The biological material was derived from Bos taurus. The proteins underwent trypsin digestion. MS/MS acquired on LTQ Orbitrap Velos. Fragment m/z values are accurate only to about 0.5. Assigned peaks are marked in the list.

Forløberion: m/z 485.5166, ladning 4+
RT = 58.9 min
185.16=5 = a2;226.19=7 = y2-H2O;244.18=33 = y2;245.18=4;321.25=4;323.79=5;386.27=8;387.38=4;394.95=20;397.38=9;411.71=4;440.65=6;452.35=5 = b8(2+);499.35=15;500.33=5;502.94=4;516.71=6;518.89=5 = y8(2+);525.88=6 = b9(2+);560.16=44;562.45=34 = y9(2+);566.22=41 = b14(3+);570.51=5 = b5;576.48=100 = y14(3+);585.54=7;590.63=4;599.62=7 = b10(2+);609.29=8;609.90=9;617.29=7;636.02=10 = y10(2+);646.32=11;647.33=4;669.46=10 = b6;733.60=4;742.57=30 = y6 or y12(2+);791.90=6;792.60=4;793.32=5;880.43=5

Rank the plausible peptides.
{"LVDKNVFSFFLNRDPK": "99%"}